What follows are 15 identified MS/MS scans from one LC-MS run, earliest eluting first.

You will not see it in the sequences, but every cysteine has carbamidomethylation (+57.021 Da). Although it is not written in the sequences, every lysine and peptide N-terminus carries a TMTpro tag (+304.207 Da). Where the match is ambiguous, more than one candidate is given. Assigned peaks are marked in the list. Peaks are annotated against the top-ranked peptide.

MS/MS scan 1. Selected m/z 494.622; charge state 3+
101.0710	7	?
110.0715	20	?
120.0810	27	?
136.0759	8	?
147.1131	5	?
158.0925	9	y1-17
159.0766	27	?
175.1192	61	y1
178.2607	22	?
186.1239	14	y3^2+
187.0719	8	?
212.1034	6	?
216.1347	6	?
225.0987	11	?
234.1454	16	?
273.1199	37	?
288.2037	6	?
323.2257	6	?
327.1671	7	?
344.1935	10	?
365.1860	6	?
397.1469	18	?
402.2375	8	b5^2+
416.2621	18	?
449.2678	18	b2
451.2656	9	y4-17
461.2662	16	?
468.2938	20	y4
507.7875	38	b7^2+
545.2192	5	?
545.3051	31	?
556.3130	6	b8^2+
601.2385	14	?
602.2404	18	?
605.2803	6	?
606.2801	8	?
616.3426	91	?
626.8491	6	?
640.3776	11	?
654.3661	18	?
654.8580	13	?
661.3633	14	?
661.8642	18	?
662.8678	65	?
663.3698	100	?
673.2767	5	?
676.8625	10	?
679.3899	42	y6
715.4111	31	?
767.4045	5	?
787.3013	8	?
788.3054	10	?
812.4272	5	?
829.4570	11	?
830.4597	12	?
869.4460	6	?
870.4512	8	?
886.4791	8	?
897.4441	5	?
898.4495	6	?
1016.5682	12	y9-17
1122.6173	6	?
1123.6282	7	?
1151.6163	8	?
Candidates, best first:
1. GSPTRPNPPVR - firm, 99%
Matched intensity: 22%; Cleavages seen: 5 of 10

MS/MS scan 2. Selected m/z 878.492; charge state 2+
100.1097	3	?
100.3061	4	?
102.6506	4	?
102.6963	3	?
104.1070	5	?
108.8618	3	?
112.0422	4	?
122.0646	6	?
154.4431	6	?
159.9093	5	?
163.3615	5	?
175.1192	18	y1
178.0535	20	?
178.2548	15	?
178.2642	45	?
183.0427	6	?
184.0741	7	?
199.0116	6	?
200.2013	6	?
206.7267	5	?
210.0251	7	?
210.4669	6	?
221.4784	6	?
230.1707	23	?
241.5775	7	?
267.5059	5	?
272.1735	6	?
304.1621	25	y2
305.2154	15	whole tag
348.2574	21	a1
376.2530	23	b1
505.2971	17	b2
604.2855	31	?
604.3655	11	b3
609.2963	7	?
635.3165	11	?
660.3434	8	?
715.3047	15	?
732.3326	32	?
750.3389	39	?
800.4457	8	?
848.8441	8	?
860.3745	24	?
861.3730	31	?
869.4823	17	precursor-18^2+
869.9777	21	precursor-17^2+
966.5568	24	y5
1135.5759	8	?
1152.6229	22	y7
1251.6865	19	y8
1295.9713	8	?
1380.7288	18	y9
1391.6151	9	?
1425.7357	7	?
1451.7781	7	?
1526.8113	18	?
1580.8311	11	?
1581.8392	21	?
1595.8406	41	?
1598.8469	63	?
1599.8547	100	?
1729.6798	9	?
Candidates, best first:
1. AEVGEKTEER - firm, 99%
Matched intensity: 25%; Cleavages seen: 6 of 9

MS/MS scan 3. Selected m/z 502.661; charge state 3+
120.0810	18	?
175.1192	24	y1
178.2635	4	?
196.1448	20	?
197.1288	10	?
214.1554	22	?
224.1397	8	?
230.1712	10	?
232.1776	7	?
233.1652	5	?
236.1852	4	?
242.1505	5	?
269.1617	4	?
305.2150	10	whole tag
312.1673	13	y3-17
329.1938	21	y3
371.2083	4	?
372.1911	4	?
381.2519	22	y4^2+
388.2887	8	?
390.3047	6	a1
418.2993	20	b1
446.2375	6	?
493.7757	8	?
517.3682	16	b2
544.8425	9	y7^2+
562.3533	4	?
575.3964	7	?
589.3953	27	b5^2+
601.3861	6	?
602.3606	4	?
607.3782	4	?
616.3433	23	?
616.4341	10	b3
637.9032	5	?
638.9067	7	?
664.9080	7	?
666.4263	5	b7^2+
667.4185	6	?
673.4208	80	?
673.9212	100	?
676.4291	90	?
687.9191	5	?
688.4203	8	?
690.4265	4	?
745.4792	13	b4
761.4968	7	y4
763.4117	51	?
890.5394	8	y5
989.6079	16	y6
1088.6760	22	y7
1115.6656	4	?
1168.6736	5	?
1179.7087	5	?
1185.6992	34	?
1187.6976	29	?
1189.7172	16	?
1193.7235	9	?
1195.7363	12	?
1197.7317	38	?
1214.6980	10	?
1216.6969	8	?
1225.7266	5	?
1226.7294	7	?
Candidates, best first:
1. IVVEKPGR - firm, 99%
Matched intensity: 25%; Cleavages seen: 6 of 7

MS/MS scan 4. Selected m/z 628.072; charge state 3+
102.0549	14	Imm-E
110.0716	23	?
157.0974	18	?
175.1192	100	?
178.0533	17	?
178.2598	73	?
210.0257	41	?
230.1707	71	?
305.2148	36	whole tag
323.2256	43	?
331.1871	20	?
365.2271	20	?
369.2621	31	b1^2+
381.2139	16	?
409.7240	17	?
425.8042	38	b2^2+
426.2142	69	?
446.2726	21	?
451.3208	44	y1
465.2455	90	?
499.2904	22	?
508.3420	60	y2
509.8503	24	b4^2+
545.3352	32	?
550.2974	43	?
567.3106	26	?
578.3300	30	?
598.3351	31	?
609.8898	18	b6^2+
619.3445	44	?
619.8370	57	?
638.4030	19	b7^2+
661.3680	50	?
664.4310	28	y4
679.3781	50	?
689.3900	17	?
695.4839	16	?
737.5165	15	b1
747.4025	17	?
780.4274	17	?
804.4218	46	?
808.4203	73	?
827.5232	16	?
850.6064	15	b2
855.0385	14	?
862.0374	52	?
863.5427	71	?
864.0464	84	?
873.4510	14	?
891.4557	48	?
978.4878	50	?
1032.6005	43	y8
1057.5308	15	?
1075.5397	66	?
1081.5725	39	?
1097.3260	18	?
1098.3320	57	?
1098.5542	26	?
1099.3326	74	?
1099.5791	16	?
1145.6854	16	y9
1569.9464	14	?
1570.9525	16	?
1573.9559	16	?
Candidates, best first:
1. KLPAAEGVGK - firm, 99%
Matched intensity: 17%; Cleavages seen: 7 of 9

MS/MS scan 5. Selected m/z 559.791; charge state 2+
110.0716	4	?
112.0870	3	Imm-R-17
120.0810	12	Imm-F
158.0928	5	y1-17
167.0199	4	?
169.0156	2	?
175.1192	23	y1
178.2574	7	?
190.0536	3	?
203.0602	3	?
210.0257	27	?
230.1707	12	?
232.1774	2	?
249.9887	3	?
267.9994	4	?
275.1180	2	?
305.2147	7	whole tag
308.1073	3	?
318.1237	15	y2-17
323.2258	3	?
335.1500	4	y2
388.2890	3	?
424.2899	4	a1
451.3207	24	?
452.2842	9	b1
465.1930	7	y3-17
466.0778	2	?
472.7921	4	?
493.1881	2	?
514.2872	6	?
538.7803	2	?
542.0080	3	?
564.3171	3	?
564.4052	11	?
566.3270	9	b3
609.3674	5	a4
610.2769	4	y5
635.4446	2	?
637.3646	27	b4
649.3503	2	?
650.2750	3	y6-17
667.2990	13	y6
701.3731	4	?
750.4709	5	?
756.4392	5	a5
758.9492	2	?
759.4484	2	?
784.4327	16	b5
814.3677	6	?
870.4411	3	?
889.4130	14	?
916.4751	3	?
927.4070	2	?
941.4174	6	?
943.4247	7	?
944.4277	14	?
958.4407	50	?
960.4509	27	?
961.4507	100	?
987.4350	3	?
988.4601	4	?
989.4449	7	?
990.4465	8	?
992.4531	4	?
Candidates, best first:
1. FGGAFCR - firm, 99%
Matched intensity: 29%; Cleavages seen: 6 of 6

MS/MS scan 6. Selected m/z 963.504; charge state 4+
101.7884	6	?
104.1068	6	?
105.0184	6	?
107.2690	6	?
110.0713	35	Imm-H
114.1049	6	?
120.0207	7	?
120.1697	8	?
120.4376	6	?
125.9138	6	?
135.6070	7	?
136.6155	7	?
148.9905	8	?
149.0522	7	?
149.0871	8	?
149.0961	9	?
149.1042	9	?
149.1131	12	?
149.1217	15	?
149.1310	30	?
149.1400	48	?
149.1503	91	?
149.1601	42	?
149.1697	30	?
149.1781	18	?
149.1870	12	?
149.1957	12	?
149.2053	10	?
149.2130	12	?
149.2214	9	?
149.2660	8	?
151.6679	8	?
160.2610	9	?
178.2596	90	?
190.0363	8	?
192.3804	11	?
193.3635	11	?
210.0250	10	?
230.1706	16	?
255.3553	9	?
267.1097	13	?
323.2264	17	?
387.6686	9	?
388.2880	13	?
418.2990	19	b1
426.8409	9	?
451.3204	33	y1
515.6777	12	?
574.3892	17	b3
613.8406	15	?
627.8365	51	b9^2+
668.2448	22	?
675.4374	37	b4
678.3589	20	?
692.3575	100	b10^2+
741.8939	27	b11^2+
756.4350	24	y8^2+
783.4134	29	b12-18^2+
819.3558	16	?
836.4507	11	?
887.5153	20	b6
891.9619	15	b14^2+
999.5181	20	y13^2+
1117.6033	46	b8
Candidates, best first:
1. IGVTPDTEHEVTAQAGDAQDGEESPEKK - good, 90%
Matched intensity: 37%; Cleavages seen: 12 of 27

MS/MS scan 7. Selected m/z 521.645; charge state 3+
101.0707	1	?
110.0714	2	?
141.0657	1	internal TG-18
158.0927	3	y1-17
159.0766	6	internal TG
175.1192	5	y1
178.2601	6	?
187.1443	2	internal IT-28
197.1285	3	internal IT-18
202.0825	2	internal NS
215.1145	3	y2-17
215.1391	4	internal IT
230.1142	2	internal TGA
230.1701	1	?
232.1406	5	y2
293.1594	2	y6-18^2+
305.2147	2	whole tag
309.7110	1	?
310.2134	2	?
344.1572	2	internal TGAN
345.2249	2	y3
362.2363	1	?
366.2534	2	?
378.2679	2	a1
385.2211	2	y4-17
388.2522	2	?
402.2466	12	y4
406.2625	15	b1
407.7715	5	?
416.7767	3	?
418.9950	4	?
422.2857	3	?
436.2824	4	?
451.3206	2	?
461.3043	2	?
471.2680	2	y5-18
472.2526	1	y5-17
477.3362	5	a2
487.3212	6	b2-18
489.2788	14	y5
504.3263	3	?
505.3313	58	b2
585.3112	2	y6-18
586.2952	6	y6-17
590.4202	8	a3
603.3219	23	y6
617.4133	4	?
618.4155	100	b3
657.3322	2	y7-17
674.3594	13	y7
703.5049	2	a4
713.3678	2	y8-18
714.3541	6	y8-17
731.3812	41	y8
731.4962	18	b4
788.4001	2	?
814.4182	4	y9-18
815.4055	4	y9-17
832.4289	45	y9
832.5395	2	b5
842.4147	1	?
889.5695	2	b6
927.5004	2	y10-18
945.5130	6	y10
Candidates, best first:
1. TVLITGANSGLGR - firm, 99%
Matched intensity: 89%; Cleavages seen: 12 of 12

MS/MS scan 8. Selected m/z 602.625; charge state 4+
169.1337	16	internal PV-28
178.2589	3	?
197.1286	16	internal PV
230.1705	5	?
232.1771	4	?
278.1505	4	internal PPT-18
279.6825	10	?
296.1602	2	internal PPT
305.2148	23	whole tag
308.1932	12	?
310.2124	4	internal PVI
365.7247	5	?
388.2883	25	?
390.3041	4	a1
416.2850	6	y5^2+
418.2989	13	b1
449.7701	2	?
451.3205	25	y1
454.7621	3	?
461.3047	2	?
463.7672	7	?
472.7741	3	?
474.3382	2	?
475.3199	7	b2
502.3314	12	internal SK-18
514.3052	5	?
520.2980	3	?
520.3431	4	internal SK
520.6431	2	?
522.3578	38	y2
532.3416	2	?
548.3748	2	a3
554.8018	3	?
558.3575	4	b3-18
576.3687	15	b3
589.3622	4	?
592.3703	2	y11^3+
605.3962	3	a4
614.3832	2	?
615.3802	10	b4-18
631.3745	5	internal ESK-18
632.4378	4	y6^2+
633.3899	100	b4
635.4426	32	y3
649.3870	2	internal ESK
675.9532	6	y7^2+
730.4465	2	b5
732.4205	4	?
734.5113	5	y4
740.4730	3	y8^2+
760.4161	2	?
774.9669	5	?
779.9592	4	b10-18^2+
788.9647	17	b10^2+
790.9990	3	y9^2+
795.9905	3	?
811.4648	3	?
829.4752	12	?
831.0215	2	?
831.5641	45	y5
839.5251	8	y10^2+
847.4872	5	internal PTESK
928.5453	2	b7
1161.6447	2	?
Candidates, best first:
1. IGTGPPTESKPVIAK - firm, 99%
Matched intensity: 77%; Cleavages seen: 14 of 14

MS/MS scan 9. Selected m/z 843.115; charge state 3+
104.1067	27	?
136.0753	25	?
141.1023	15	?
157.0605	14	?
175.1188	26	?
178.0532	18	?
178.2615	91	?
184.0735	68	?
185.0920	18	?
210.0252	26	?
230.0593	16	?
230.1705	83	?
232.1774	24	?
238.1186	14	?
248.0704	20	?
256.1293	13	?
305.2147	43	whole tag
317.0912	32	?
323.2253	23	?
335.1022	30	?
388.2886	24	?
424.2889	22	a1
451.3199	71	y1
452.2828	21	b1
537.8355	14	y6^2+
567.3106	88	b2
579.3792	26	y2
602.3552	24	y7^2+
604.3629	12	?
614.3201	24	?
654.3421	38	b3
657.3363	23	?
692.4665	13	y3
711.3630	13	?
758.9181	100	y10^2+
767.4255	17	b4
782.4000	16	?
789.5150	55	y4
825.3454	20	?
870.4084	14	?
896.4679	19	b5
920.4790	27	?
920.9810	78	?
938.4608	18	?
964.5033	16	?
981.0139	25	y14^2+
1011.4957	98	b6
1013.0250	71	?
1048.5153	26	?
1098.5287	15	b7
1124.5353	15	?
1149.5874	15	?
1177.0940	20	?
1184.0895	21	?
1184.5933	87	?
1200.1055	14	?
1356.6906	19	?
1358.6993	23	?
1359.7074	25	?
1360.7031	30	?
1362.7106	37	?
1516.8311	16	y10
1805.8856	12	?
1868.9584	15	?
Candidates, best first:
1. FDSLEDSPEEREPLQK - firm, 99%
Matched intensity: 35%; Cleavages seen: 13 of 15

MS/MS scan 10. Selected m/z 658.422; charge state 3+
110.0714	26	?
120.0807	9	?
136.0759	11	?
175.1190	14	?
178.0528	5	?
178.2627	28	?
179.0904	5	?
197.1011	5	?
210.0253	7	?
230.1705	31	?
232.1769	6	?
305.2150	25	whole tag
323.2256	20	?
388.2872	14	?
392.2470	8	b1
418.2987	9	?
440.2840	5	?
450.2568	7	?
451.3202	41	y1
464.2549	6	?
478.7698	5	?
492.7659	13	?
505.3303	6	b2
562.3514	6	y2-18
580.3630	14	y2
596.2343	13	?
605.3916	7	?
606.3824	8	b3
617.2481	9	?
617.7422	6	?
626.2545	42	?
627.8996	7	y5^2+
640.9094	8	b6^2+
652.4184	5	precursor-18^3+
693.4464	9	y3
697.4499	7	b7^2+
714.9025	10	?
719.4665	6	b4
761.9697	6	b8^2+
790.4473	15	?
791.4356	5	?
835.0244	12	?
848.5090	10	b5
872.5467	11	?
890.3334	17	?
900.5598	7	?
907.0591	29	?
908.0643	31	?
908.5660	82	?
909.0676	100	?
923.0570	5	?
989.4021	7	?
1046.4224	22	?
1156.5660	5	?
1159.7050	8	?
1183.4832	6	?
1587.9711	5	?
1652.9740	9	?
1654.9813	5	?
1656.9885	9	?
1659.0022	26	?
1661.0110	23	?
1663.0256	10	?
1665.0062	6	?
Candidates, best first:
1. SLTLEKLEK - firm, 99%
Matched intensity: 18%; Cleavages seen: 8 of 8

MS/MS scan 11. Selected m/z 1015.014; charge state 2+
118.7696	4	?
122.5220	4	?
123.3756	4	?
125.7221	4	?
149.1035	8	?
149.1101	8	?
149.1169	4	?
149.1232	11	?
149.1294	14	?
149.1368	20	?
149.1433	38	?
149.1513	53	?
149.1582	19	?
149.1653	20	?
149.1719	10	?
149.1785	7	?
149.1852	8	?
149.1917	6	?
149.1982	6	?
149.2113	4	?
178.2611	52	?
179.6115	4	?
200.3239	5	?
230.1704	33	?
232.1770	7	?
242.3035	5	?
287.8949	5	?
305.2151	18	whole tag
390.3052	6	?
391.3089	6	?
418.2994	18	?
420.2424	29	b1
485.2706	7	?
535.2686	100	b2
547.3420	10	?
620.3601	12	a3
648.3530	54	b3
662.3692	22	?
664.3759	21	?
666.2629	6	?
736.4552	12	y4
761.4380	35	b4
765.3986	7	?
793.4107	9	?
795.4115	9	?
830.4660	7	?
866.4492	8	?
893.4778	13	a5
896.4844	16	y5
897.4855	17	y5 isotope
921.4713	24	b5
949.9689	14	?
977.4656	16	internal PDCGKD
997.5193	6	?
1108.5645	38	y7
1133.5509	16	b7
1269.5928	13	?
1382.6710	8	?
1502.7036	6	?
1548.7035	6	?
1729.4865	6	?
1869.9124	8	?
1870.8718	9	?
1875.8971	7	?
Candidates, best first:
1. DDILCPDCGKDI - firm, 99%
Matched intensity: 41%; Cleavages seen: 7 of 11

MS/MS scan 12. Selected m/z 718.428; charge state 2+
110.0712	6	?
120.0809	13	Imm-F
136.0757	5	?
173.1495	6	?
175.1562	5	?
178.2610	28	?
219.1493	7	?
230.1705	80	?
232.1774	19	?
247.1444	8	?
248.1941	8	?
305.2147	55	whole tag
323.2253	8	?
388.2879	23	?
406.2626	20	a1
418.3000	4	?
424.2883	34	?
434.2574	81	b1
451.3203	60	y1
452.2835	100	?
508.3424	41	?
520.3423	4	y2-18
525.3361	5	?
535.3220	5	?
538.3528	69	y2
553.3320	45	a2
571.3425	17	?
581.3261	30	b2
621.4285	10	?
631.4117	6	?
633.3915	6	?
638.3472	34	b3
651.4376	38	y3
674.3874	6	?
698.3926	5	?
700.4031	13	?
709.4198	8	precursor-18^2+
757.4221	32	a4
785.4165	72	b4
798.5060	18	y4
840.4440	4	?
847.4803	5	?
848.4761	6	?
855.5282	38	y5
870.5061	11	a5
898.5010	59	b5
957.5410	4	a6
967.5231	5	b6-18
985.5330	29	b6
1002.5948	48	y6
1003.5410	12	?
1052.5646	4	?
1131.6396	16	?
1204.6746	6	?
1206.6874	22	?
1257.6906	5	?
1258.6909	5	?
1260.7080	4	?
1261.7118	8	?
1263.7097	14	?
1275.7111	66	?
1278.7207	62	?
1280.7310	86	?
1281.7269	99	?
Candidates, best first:
1. EFGFLSK - firm, 99%
Matched intensity: 47%; Cleavages seen: 6 of 6

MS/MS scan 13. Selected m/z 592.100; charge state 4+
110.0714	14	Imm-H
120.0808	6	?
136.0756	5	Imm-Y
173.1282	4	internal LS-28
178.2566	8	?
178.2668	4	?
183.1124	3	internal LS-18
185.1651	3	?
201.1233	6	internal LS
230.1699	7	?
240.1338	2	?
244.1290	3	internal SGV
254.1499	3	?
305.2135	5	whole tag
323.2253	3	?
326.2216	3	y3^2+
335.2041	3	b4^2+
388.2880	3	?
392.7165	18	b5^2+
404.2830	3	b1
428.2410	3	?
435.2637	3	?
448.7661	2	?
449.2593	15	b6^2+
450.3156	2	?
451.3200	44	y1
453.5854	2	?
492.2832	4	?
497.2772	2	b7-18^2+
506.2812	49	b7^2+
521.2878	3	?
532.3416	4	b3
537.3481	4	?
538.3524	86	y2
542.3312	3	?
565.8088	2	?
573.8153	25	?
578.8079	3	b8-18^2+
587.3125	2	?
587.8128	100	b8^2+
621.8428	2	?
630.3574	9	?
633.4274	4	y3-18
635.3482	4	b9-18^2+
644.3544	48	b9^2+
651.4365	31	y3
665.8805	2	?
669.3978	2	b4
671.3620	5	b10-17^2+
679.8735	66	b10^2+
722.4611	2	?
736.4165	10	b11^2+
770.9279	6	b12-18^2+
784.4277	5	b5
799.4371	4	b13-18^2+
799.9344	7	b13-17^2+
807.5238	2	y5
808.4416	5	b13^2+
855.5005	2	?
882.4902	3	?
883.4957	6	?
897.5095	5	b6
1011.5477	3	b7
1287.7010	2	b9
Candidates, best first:
1. VAGHDINYLALSGVLSK - firm, 99%
Matched intensity: 83%; Cleavages seen: 15 of 16

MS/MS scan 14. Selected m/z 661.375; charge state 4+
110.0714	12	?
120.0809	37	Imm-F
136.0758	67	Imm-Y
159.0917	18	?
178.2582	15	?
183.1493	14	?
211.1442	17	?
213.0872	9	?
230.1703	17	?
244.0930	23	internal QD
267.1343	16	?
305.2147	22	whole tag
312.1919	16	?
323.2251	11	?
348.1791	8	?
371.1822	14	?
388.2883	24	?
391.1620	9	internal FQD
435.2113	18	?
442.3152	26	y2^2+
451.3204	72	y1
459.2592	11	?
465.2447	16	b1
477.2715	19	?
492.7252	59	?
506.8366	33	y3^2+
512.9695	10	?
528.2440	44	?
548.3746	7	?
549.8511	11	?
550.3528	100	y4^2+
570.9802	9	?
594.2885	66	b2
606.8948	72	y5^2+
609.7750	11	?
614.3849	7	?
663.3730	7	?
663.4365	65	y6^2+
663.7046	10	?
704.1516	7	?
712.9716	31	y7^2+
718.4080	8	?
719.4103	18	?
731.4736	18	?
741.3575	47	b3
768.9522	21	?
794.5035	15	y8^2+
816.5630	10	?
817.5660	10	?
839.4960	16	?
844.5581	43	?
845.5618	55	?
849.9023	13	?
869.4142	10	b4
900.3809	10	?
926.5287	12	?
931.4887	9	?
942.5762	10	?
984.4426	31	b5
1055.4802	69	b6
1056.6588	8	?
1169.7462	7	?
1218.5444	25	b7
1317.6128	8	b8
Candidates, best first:
1. CEFQDAYVLLSEKK - firm, 99%
Matched intensity: 55%; Cleavages seen: 13 of 13

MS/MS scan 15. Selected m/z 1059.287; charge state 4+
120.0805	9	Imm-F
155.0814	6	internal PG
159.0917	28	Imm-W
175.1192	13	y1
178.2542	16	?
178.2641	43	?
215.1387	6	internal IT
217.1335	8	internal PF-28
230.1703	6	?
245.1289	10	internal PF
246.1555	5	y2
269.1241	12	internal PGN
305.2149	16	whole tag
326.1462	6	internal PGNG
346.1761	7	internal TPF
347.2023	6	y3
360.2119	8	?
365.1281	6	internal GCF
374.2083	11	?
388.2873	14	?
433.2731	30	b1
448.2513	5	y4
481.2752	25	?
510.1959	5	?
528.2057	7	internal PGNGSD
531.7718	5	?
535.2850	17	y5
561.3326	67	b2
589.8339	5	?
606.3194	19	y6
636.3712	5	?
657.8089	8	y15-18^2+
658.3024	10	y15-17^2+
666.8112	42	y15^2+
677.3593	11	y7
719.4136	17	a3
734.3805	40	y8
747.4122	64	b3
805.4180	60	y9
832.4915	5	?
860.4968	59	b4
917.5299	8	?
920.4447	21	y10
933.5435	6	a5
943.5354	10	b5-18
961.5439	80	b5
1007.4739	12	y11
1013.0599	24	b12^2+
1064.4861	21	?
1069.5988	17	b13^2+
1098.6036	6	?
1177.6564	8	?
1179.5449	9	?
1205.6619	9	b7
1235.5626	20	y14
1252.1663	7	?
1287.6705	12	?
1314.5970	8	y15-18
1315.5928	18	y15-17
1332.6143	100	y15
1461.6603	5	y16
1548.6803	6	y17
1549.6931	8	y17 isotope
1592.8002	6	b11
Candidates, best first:
1. QQWITPFTNGDKIGCFALSEPGNGSDAGAASTTAR - firm, 99%
Matched intensity: 81%; Cleavages seen: 24 of 34

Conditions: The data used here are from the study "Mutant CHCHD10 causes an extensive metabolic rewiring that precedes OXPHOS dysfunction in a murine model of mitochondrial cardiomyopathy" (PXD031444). Derived from Mus musculus. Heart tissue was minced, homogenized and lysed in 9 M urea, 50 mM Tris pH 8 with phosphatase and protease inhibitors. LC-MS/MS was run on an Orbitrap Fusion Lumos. Conditions of this sample: material: heart. Proteins were digested with trypsin. Fragment spectra were generated by HCD and measured on Orbitrap Fusion Lumos.